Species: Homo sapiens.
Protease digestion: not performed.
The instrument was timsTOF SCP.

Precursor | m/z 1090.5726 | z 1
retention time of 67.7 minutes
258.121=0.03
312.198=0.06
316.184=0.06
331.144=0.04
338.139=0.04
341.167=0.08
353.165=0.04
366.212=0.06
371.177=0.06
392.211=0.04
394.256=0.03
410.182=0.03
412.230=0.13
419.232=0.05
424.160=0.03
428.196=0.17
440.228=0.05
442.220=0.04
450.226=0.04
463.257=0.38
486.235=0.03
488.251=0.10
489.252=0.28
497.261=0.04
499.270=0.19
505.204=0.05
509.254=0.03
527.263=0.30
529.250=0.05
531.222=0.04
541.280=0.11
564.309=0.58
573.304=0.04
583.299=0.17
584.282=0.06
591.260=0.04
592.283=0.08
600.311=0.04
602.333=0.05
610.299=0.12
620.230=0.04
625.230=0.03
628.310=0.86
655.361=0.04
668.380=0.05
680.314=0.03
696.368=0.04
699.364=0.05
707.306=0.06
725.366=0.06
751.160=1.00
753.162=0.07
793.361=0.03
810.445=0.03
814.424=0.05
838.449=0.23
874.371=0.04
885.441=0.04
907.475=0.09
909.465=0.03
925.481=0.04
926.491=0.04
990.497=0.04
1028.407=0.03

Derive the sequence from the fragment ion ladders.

The uncharged mass of the precursor at m/z 1090.5726 (1+) is 1089.565 Da.

b series, N-terminal end first, starting from the mass of a proton (1.007):
b(n) 371.177: +370.170 = a stretch that the mass alone does not identify
b(n) 428.196: +57.019 = G
b(n) 527.263: +99.067 = V
b(n) 628.310: +101.047 = T
b(n) 725.366: +97.056 = P
b(n) 838.449: +113.083 = L/I
b(n) 925.481: +87.032 = S
The last b ion falls 147.08 short of MH+ minus water, which corresponds to F

From these steps alone: [gap 370.170]GVTPLSF. Any L could be I.

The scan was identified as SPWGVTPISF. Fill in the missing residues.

- SPW: calculated 370.164, observed 370.170
Calculated mass 1089.549 Da; observed 1089.565 Da.

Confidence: 0.99
Identified fragments:
| m/z | ion |
|---|---|
| 628.310 | b6 |
| 564.309 | y5 |
| 463.257 | y4 |
| 527.263 | b5 |
| 838.449 | b8 |
| 499.270 | a5 |
| 428.196 | b4 |
| 610.299 | b6-H2O |
| 541.280 | int PWGVT |
| 907.475 | b9-H2O |
| 341.167 | int PWG |
| 371.177 | b3 |
| 725.366 | b7 |
| 312.198 | int TPI |
| 440.228 | int PWGV |
| 600.311 | a6 |
| 926.491 | b9 13C |
| 925.481 | b9 |
| 509.254 | b5-H2O |
| 810.445 | a8 |